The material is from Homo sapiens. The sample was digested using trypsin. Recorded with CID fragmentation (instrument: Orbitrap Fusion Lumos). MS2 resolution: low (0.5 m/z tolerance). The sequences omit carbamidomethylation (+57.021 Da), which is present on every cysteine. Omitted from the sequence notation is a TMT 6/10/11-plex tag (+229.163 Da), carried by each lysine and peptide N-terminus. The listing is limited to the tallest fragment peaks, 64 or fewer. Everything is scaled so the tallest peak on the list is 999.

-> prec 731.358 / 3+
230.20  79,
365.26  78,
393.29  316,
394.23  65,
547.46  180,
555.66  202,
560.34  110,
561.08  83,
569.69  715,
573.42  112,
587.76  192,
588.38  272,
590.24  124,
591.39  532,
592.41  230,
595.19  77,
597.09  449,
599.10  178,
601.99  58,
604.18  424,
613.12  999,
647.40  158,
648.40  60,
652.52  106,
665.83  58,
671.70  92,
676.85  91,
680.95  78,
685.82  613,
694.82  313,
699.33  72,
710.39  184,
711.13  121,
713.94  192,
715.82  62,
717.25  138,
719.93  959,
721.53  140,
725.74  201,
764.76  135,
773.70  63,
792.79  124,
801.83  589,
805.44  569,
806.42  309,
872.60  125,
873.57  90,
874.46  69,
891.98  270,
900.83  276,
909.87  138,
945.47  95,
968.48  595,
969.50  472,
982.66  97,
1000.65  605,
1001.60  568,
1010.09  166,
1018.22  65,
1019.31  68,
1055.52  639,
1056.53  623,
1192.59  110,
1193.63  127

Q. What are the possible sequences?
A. YPTPPSQHSYASSNAAER, probability 0.99

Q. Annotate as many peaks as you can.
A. 365.26 a1; 393.29 b1; 394.23 b1 isotope; 560.34 y5; 569.69 b8 2+; 573.42 b3-H2O; 587.76 y11-H2O 2+; 591.39 b3; 592.41 b3 isotope; 597.09 y11 2+; 613.12 b9 2+; 647.40 y6; 648.40 y6 isotope; 694.82 b10 2+; 725.74 parent-H2O 3+; 773.70 b12 2+; 801.83 y15 2+; 805.44 y8; 806.42 y8 isotope; 872.60 b6; 873.57 b6 isotope; 909.87 b15 2+; 968.48 y9; 982.66 b7-H2O; 1000.65 b7; 1055.52 y10; 1192.59 y11